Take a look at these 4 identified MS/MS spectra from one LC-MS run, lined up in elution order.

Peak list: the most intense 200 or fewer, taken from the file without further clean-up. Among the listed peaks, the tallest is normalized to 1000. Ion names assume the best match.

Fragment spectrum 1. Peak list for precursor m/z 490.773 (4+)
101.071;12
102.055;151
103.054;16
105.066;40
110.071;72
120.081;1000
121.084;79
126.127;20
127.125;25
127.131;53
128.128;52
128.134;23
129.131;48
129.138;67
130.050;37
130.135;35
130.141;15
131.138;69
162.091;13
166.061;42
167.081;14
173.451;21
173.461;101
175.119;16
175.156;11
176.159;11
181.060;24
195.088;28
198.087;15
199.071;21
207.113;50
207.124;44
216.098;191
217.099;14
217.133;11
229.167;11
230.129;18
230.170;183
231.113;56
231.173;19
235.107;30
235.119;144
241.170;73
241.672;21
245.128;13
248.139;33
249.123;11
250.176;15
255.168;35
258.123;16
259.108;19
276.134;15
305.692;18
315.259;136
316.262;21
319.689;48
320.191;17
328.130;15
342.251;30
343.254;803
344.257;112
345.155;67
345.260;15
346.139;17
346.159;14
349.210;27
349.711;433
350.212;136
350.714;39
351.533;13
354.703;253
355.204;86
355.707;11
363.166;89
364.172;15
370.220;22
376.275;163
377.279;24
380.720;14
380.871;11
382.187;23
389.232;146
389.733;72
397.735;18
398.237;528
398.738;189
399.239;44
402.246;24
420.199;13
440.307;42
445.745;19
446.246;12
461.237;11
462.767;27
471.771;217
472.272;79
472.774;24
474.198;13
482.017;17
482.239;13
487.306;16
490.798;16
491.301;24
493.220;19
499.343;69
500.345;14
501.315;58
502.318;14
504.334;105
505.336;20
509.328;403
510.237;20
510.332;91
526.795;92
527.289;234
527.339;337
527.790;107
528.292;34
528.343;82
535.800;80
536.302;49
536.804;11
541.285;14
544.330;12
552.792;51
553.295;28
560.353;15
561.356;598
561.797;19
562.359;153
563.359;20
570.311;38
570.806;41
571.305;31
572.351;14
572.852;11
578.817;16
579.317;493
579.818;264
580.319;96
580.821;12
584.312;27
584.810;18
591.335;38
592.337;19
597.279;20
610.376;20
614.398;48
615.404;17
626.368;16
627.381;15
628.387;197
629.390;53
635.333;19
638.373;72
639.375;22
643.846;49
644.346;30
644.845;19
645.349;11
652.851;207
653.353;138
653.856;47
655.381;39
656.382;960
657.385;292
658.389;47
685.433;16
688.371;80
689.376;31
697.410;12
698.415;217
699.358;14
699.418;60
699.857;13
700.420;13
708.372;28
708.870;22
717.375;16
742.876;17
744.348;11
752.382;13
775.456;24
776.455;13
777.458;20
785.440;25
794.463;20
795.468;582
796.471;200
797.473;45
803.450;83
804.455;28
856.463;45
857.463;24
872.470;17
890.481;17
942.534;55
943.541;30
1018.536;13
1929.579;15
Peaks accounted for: 376.28 y1 +K(+229.16), 504.33 y2 +Q, 561.36 y3 +G, 698.42 y4 +H, 349.71 y4 2+, 795.47 y5 +P, 398.24 y5 2+, 942.53 y6 +F, 471.77 y6 2+, 535.80 y7 2+ +Q, 579.32 y8 2+ +S, 652.85 y9 2+ +F, 717.38 y10 2+ +E, 343.25 b1 +(+229.16)-L, 440.31 b2 +P, 527.34 b3 +S, 656.38 b4 +E, 803.45 b5 +F, 890.48 b6 +S, 1018.54 b7 +Q, 487.31 y2-NH3, 544.33 y3-NH3, 527.29 y7-NH3 2+, 570.31 y8-H2O 2+, 570.81 y8-NH3 2+, 643.85 y9-H2O 2+, 708.37 y10-H2O 2+, 752.38 y11-NH3 2+, 509.33 b3-H2O, 638.37 b4-H2O, 785.44 b5-H2O, 872.47 b6-H2O, 315.26 a1, 499.34 a3, 628.39 a4, 775.46 a5, 195.09 HG internal, 198.09 SQ-H2O internal, 207.11 FS-CO internal, 207.12 PH-CO internal, 216.10 SQ internal, 217.10 FS-H2O internal, 217.13 FP-CO internal, 235.11 FS internal, 235.12 PH internal, 245.13 FP internal, 248.14 QF-CO internal, 276.13 QF internal, 345.16 FSQ-H2O internal, 363.17 FSQ internal, 382.19 FPH internal, 420.20 PHGQ internal, 510.24 FSQF internal, 101.07 Imm-Q, 102.06 Imm-E, 110.07 Imm-H, 120.08 Imm-F, 230.17 whole tag, 126.13 reporter, 127.13 reporter, 127.13 reporter, 128.13 reporter, 128.13 reporter, 129.13 reporter, 129.14 reporter, 130.14 reporter, 130.14 reporter, 131.14 reporter, 121.08 Imm-F M+1, 231.17 whole tag M+1, 316.26 a1 M+1, 344.26 b1 M+1, 345.26 b1 M+2, 346.16 FSQ-H2O internal M+1, 350.21 y4 2+ M+1, 350.71 y4 2+ M+2, 364.17 FSQ internal M+1, 377.28 y1 M+1, 398.74 y5 2+ M+1, 399.24 y5 2+ M+2, 472.27 y6 2+ M+1, 472.77 y6 2+ M+2, 500.35 a3 M+1, 505.34 y2 M+1, 510.33 b3-H2O M+1, 527.79 y7-NH3 2+ M+1, 528.29 y7-NH3 2+ M+2, 528.34 b3 M+1, 536.30 y7 2+ M+1, 536.80 y7 2+ M+2, 562.36 y3 M+1, 563.36 y3 M+2, 571.31 y8-NH3 2+ M+1, 579.82 y8 2+ M+1, 580.32 y8 2+ M+2, 580.82 y8 2+ M+3, 629.39 a4 M+1, 639.38 b4-H2O M+1, 644.35 y9-H2O 2+ M+1, 644.85 y9-H2O 2+ M+2, 645.35 y9-H2O 2+ M+3, 653.35 y9 2+ M+1, 653.86 y9 2+ M+2, 657.39 b4 M+1, 658.39 b4 M+2, 699.42 y4 M+1, 700.42 y4 M+2, 708.87 y10-H2O 2+ M+1, 776.46 a5 M+1, 796.47 y5 M+1, 797.47 y5 M+2, 804.46 b5 M+1, 943.54 y6 M+1
Proposed sequence: (+229.16)-LPSEFSQFPHGQK(+229.16) 99%
PTMs: a TMT 6/10/11-plex tag on the N-terminus and a TMT 6/10/11-plex tag on K13; Residues whose order the peaks leave open: none

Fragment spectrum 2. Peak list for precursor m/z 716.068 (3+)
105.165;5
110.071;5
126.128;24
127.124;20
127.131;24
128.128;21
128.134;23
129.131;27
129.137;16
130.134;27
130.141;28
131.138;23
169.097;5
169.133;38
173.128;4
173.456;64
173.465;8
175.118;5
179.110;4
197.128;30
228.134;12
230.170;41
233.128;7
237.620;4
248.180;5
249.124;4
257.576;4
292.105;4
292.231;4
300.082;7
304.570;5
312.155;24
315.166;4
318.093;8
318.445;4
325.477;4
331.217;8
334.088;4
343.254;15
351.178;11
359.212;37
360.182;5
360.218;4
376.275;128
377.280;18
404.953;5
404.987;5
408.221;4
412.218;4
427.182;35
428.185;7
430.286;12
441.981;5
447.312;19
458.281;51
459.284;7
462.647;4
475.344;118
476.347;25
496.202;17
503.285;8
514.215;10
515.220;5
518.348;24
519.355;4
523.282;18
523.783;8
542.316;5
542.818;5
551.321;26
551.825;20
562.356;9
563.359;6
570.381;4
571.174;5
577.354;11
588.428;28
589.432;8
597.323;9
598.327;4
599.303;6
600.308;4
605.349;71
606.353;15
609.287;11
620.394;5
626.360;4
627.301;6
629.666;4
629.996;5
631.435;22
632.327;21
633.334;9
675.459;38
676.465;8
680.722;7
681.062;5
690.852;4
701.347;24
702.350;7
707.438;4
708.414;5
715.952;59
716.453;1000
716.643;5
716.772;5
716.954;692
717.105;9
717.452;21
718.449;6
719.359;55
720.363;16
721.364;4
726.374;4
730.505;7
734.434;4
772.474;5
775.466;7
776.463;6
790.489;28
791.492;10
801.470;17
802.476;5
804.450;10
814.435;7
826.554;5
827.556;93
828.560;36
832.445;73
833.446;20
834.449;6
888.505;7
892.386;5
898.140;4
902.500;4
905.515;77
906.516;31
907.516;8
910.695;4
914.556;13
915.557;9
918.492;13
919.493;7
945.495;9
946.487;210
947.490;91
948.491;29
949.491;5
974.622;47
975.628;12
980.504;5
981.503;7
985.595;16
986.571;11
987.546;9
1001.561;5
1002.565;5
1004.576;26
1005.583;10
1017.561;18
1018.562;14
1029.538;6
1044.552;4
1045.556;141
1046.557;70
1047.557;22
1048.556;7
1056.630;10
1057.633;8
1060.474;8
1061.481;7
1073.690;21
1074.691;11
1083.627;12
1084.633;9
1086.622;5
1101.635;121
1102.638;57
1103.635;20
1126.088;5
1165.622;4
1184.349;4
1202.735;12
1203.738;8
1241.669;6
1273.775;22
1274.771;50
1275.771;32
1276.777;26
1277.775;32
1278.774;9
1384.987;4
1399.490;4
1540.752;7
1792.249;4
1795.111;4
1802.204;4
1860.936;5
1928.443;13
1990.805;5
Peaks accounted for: 376.28 y1 +K(+229.16), 475.34 y2 +V, 588.43 y3 +L, 675.46 y4 +S, 790.49 y5 +D, 905.52 y6 +D, 1004.58 y7 +V, 1101.64 y8 +P, 551.32 y8 2+, 343.25 b1 +(+229.16)-I, 503.29 b2 +C(+57.02), 632.33 b3 +E, 719.36 b4 +S, 832.45 b5 +L, 946.49 b6 +N, 1045.56 b7 +V, 1241.67 b9 +PV, 772.47 y5-H2O, 986.57 y7-H2O, 1083.63 y8-H2O, 542.32 y8-H2O 2+, 701.35 b4-H2O, 814.44 b5-H2O, 1540.75 b12-H2O, 804.45 a5, 918.49 a6, 1017.56 a7, 169.13 VP-CO internal, 197.13 VP internal, 228.13 LN internal, 300.08 DDS-H2O internal, 312.16 PVD internal, 315.17 SLN internal, 318.09 DDS internal, 427.18 PVDD internal, 514.22 PVDDS internal, 627.30 PVDDSL internal, 230.17 whole tag, 126.13 reporter, 127.12 reporter, 127.13 reporter, 128.13 reporter, 128.13 reporter, 129.13 reporter, 129.14 reporter, 130.13 reporter, 130.14 reporter, 131.14 reporter, 377.28 y1 M+1, 428.19 PVDD internal M+1, 476.35 y2 M+1, 515.22 PVDDS internal M+1, 542.82 y8-H2O 2+ M+1, 551.83 y8 2+ M+1, 589.43 y3 M+1, 633.33 b3 M+1, 676.47 y4 M+1, 702.35 b4-H2O M+1, 720.36 b4 M+1, 721.36 b4 M+2, 791.49 y5 M+1, 833.45 b5 M+1, 834.45 b5 M+2, 906.52 y6 M+1, 907.52 y6 M+2, 919.49 a6 M+1, 947.49 b6 M+1, 948.49 b6 M+2, 949.49 b6 M+3, 1005.58 y7 M+1, 1018.56 a7 M+1, 1046.56 b7 M+1, 1047.56 b7 M+2, 1048.56 b7 M+3, 1084.63 y8-H2O M+1, 1102.64 y8 M+1, 1103.64 y8 M+2
Proposed sequence: (+229.16)-IC(+57.02)ESLNVPVDDSLVK(+229.16) 99%
PTMs: a TMT 6/10/11-plex tag on the N-terminus, carbamidomethylation on C2 and a TMT 6/10/11-plex tag on K15; Residues whose order the peaks leave open: none

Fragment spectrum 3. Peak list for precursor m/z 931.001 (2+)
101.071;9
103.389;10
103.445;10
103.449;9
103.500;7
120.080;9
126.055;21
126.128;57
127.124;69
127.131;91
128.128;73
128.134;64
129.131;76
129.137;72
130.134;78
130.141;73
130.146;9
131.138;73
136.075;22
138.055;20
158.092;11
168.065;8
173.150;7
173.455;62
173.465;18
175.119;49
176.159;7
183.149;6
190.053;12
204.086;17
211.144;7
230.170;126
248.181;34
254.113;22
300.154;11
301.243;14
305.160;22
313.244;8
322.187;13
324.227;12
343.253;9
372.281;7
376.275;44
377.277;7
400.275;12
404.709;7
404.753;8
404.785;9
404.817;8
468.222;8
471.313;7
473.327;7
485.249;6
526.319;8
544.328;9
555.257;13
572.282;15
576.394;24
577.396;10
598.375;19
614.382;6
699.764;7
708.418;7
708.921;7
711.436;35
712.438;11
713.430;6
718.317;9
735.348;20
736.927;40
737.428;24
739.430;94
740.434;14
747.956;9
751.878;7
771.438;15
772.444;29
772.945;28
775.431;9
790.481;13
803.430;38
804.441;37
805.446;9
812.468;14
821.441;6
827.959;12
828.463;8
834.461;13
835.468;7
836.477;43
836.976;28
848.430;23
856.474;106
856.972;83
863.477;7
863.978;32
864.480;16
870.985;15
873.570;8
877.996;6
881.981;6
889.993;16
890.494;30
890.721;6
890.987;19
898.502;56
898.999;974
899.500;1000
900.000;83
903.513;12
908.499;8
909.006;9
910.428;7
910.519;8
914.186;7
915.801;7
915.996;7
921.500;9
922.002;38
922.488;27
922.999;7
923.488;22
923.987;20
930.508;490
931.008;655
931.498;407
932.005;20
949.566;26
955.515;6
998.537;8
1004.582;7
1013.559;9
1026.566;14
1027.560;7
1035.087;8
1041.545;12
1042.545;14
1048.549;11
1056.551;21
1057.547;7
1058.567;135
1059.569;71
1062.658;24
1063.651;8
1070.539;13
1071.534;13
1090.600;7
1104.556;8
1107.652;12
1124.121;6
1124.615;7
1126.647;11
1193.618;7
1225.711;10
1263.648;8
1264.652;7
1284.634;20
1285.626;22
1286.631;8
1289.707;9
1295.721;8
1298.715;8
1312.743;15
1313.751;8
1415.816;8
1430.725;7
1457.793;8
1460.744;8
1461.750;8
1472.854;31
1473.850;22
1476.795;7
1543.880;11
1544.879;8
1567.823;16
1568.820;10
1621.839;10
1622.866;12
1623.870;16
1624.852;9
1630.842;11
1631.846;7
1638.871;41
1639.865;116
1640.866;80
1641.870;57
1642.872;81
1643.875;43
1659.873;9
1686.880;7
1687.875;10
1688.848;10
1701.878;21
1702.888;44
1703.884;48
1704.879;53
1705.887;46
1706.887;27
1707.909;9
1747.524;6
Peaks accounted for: 175.12 y1 +R, 322.19 y2 +F, 485.25 y3 +Y, 572.28 y4 +S, 735.35 y5 +Y, 848.43 y6 +L, 1058.57 y8 +PI, 1415.82 y9 +K(+229.16), 708.42 y9 2+, 1472.85 y10 +G, 736.93 y10 2+, 1543.88 y11 +A, 772.44 y11 2+, 836.48 y12 2+ +Q, 190.05 b1 +(+42.01)-M(+15.99), 803.43 b5, 1013.56 b7 +PI, 1126.65 b8 +L, 1289.71 b9 +Y, 1686.88 b12 +SYF, 158.09 y1-NH3, 305.16 y2-NH3, 468.22 y3-NH3, 555.26 y4-NH3, 718.32 y5-NH3, 1041.55 y8-NH3, 827.96 y12-NH3 2+, 254.11 b2-CH4SO, 739.43 b5-CH4SO, 949.57 b7-CH4SO, 1062.66 b8-CH4SO, 1225.71 b9-CH4SO, 1312.74 b10-CH4SO, 775.43 a5, 899.00 parent-CH4SO 2+, 922.00 parent-H2O 2+, 922.49 parent-NH3 2+, 324.23 PIL internal, 614.38 QAGK(+229.16) internal, 101.07 Imm-Q, 120.08 Imm-F, 136.08 Imm-Y, 230.17 whole tag, 126.13 reporter, 127.12 reporter, 127.13 reporter, 128.13 reporter, 128.13 reporter, 129.13 reporter, 129.14 reporter, 130.13 reporter, 130.14 reporter, 130.15 reporter, 131.14 reporter, 708.92 y9 2+ M+1, 737.43 y10 2+ M+1, 740.43 b5-CH4SO M+1, 772.95 y11 2+ M+1, 804.44 b5 M+1, 805.45 b5 M+2, 828.46 y12-NH3 2+ M+1, 836.98 y12 2+ M+1, 899.50 parent-CH4SO 2+ M+1, 900.00 parent-CH4SO 2+ M+2, 1042.55 y8-NH3 M+1, 1059.57 y8 M+1, 1313.75 b10-CH4SO M+1, 1473.85 y10 M+1, 1544.88 y11 M+1, 1687.88 b12 M+1
Proposed sequence: (+42.01)-M(+15.99)QAGK(+229.16)PILYSYFR 99%
PTMs: acetylation on the N-terminus, oxidation on M1 and a TMT 6/10/11-plex tag on K5; Residues whose order the peaks leave open: P6-I7

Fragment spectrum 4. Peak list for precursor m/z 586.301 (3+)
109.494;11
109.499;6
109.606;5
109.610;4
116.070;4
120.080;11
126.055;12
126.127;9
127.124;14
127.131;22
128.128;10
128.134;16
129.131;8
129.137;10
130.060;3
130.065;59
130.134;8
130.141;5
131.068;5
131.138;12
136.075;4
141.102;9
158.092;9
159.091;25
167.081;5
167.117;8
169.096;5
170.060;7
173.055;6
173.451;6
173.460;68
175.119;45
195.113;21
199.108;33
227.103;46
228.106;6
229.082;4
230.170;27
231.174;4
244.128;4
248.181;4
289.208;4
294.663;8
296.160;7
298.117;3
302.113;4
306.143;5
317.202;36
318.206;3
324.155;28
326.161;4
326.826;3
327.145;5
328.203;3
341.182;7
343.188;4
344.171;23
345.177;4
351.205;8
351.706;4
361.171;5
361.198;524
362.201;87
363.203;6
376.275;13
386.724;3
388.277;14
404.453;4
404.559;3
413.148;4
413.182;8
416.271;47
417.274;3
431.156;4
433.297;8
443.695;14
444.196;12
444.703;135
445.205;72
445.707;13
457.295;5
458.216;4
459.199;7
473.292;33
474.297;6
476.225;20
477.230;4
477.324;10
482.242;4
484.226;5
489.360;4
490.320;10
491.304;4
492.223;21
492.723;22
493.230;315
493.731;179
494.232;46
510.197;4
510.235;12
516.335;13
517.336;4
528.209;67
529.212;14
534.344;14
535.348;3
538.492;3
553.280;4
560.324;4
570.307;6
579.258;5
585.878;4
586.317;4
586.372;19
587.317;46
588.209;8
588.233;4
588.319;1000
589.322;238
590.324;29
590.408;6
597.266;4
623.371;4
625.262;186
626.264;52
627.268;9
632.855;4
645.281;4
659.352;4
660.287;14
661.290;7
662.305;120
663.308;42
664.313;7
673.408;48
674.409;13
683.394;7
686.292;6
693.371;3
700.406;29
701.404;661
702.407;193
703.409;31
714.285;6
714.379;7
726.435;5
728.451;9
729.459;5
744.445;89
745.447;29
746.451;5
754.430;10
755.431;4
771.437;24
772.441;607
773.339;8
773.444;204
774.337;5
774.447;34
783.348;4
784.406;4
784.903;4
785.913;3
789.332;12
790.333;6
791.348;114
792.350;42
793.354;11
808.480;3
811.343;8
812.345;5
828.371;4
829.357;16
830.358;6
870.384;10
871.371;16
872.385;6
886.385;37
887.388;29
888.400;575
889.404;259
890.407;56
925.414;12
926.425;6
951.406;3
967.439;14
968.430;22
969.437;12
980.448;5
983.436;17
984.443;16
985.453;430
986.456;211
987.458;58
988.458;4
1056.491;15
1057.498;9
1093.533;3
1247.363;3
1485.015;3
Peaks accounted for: 175.12 y1 +R, 361.20 y2 +W, 476.23 y3 +D, 662.31 y4 +W, 791.35 y5 +E, 888.40 y6 +P, 444.70 y6 2+, 985.45 y7 +P, 493.23 y7 2+, 1056.49 y8 +A, 317.20 b1 +(+229.16)-S, 416.27 b2 +V, 473.29 b3 +G, 588.32 b4 +D, 701.40 b5 +L, 772.44 b6 +A, 158.09 y1-NH3, 343.19 y2-H2O, 344.17 y2-NH3, 458.22 y3-H2O, 459.20 y3-NH3, 645.28 y4-NH3, 773.34 y5-H2O, 870.38 y6-H2O, 871.37 y6-NH3, 967.44 y7-H2O, 968.43 y7-NH3, 484.23 y7-H2O 2+, 570.31 b4-H2O, 683.39 b5-H2O, 754.43 b6-H2O, 289.21 a1, 388.28 a2, 560.32 a4, 673.41 a5, 744.45 a6, 141.10 AP-CO internal, 167.12 PP-CO internal, 169.10 AP internal, 173.06 GD internal, 195.11 PP internal, 199.11 PE-CO internal, 227.10 PE internal, 302.11 WD internal, 306.14 PPE-H2O internal, 324.16 PPE internal, 413.15 EWD-H2O internal, 413.18 PEW internal, 431.16 EWD internal, 510.24 PPEW internal, 528.21 PEWD internal, 625.26 PPEWD internal, 714.29 PEWDW internal, 811.34 PPEWDW internal, 159.09 Imm-W, 230.17 whole tag, 126.13 reporter, 127.12 reporter, 127.13 reporter, 128.13 reporter, 128.13 reporter, 129.13 reporter, 129.14 reporter, 130.13 reporter, 130.14 reporter, 131.14 reporter, 228.11 PE internal M+1, 231.17 whole tag M+1, 318.21 b1 M+1, 345.18 y2-NH3 M+1, 362.20 y2 M+1, 363.20 y2 M+2, 417.27 b2 M+1, 445.21 y6 2+ M+1, 445.71 y6 2+ M+2, 474.30 b3 M+1, 477.23 y3 M+1, 493.73 y7 2+ M+1, 494.23 y7 2+ M+2, 529.21 PEWD internal M+1, 589.32 b4 M+1, 590.32 b4 M+2, 626.26 PPEWD internal M+1, 627.27 PPEWD internal M+2, 663.31 y4 M+1, 664.31 y4 M+2, 674.41 a5 M+1, 702.41 b5 M+1, 703.41 b5 M+2, 745.45 a6 M+1, 746.45 a6 M+2, 755.43 b6-H2O M+1, 773.44 b6 M+1, 774.34 y5-H2O M+1, 774.45 b6 M+2, 792.35 y5 M+1, 793.35 y5 M+2, 812.35 PPEWDW internal M+1, 889.40 y6 M+1, 890.41 y6 M+2, 969.44 y7-NH3 M+1, 986.46 y7 M+1, 987.46 y7 M+2, 988.46 y7 M+3, 1057.50 y8 M+1
Proposed sequence: (+229.16)-SVGDLAPPEWDWR 99%
PTMs: a TMT 6/10/11-plex tag on the N-terminus; Residues whose order the peaks leave open: none

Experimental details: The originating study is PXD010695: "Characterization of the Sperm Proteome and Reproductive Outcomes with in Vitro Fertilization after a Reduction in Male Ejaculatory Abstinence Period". Sample: Homo sapiens. The sample: material: sperm from semen; clinical group: normal. Digested with trypsin. Spectra from Orbitrap Fusion, fragmentation method HCD.